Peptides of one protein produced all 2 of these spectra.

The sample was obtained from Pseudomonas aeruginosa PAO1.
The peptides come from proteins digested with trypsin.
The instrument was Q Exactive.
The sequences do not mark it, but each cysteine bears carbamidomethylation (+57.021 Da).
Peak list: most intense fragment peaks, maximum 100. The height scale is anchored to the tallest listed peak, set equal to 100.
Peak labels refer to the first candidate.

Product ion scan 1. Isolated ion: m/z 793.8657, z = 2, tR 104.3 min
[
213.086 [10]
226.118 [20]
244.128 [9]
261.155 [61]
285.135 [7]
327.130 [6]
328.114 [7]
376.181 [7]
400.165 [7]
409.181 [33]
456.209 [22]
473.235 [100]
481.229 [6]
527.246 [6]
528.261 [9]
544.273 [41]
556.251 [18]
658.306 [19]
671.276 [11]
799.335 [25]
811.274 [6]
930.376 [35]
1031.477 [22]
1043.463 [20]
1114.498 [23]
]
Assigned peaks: 213.086 (int PD), 244.128 (a3), 261.155 (y2), 285.135 (int HF), 327.130 (int PDN), 376.181 (y3), 400.165 (b7++), 409.181 (b4), 456.209 (y4-NH3), 473.235 (y4), 527.246 (y5-NH3), 544.273 (y5), 556.251 (b5), 658.306 (y11++), 671.276 (b6), 799.335 (b7), 930.376 (b8), 1031.477 (y9), 1043.463 (b9), 1114.498 (b10)
Candidate sequences: {"DGVHFDQMIAPDNK": "99%"}

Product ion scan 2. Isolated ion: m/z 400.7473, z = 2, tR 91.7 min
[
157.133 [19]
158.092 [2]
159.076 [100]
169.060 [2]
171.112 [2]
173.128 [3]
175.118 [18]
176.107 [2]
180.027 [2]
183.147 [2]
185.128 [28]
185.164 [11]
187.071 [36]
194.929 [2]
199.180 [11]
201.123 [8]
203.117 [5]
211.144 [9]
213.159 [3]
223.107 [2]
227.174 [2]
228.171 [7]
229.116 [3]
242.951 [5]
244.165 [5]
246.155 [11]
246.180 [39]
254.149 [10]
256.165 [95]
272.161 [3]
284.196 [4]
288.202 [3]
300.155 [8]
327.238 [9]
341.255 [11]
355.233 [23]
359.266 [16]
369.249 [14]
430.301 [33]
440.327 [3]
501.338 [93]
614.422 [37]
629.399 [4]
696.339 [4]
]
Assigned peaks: 157.133 (int AI-CO), 159.076 (a2), 169.060 (b2-H2O), 185.128 (int AI), 185.164 (int LV-CO), 187.071 (b2), 213.159 (int LV), 228.171 (y2-H2O), 246.180 (y2), 256.165 (int AIA), 272.161 (a3), 284.196 (int ALV), 300.155 (b3), 341.255 (y3-H2O), 355.233 (int AALV), 359.266 (y3), 369.249 (int IAAL), 430.301 (y4), 501.338 (y5), 614.422 (y6)
Candidate sequences: {"DAIAALVK": "99%"}

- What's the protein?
  Insulin-cleaving metalloproteinase outer membrane protein (icmP, Q9HW32).

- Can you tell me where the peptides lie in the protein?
  DGVHFDQMIAPDNK (392-405), DAIAALVK (413-420).

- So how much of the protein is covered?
  Out of 446 residues, 22; that is 5%.